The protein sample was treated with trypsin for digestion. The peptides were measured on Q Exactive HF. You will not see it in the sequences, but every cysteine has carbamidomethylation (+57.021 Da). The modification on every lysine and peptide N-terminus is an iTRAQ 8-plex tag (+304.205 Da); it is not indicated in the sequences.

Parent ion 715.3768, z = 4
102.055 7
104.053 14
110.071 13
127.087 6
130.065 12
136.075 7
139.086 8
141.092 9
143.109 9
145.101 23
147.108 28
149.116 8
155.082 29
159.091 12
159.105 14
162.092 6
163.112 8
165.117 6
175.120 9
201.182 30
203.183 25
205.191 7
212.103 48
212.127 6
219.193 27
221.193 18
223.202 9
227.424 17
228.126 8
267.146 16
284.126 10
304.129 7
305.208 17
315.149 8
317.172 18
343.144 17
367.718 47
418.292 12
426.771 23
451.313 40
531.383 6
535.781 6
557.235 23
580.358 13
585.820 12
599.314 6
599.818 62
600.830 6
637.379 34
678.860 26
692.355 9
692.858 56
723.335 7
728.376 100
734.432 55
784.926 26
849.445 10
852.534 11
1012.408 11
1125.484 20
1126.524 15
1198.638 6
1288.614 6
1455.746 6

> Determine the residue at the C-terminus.
Lysine, written K.

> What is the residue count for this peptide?
A total of 18 residues.

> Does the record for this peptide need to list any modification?
No modification to report.

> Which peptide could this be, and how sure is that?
{"KDCGEWAIPGGMVDPGEK": 0.99}

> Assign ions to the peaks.
y1	451.31
y2	580.36
y3	637.38
y4	734.43
y4++	367.72
b2	852.53
b2++	426.77
b5	1198.64
b5++	599.82
b6++	692.86
b7	1455.75
b7++	728.38
b8++	784.93
int PG-CO	127.09
int PG	155.08
int PGG	212.10
int PGGM	343.14
int PGGMVD	557.24
immonium E	102.06
immonium M	104.05
immonium W	159.09

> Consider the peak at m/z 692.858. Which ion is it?
For m/z 692.858, the assignment is b6++: the first 6 residues (KDCGEW), charge 2+.